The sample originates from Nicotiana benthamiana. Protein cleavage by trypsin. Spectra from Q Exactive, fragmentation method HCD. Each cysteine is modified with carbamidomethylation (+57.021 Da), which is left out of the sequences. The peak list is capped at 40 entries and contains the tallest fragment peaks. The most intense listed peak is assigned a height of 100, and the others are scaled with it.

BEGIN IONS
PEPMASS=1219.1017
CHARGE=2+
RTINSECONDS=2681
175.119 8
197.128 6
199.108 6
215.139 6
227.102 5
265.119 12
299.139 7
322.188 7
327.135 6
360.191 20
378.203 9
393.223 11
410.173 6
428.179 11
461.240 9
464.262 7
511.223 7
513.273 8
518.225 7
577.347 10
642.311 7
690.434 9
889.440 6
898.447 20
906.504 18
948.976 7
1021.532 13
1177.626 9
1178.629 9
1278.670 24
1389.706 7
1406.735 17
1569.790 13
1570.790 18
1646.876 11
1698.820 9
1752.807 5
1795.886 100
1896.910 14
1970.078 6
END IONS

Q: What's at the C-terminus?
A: Arginine (R).

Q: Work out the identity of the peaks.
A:
  175.119 y1
  322.188 y2
  393.223 y3
  464.262 y4
  577.347 y5
  690.434 y6
  906.504 y8
  1021.532 y9
  1177.626 y10
  1278.670 y11
  1406.735 y12
  1569.790 y13
  1698.820 y14
  1795.886 y15
  898.447 y15++
  1896.910 y16
  948.976 y16++
  215.139 b2
  378.203 b3
  642.311 b5
  1389.706 y12-NH3
  889.440 y15-H2O++
  197.128 b2-H2O
  360.191 b3-H2O
  199.108 TP internal
  227.102 PE internal
  265.119 TY internal
  299.139 YY-CO internal
  327.135 YY internal
  410.173 TYY-H2O internal
  428.179 TYY internal
  518.225 PEYQ internal
  1178.629 y10 M+1
  1570.790 y13 M+1

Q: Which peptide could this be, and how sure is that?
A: LTYYTPEYQTK[Formyl]DTDILAAFR [probable]

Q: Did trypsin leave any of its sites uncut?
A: Zero.